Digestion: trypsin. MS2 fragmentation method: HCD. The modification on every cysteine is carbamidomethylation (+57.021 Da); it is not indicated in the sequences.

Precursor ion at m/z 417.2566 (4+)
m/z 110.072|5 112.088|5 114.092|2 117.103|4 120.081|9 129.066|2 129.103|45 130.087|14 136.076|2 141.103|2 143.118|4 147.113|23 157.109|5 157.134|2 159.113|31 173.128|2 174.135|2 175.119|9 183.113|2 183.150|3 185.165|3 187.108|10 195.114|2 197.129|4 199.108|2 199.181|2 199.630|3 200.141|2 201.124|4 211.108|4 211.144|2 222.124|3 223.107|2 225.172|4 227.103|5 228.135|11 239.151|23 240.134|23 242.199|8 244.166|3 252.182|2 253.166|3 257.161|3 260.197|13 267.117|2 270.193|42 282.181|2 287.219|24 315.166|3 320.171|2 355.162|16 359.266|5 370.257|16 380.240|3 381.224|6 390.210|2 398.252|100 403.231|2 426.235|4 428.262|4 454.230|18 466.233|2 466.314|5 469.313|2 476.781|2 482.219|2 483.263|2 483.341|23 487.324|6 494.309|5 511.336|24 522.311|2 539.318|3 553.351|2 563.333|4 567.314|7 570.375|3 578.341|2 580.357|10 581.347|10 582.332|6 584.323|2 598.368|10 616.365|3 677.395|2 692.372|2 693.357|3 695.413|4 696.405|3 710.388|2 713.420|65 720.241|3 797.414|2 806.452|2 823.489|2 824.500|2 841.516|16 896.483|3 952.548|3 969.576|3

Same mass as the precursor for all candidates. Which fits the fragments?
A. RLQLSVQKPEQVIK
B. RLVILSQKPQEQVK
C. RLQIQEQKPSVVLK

RLQLSVQKPEQVIK, listed as A. For the b and y ions, the match counts are 15 for A, 2 for B and 9 for C.

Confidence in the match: 0.99
Assignments: [(112.09, "R-NH3 immonium"), (129.10, "y1-H2O"), (130.09, "y1-NH3"), (147.11, "y1"), (159.11, "SV-CO internal"), (173.13, "LS-CO internal"), (183.11, "LS-H2O internal"), (187.11, "SV internal"), (199.11, "PE-CO internal"), (199.63, "b3++"), (200.14, "VQ-CO internal"), (201.12, "LS internal"), (227.10, "PE internal"), (228.14, "VQ internal"), (242.20, "a2"), (244.17, "y4++"), (252.18, "b2-H2O"), (253.17, "b2-NH3"), (257.16, "QK internal"), (260.20, "y2"), (270.19, "b2"), (315.17, "SVQ internal"), (355.16, "PEQ internal"), (359.27, "y3"), (370.26, "a3"), (380.24, "b3-H2O"), (381.22, "b3-NH3"), (398.25, "b3"), (454.23, "PEQV internal"), (469.31, "y4-H2O"), (476.78, "y8-NH3++"), (483.34, "a4"), (487.32, "y4"), (494.31, "b4-NH3"), (511.34, "b4"), (567.31, "PEQVI internal"), (570.38, "a5"), (578.34, "y10++"), (580.36, "b5-H2O"), (581.35, "b5-NH3"), (598.37, "b5"), (616.37, "y5"), (695.41, "y6-H2O"), (713.42, "y6"), (841.52, "y7"), (952.55, "y8-NH3"), (969.58, "y8")]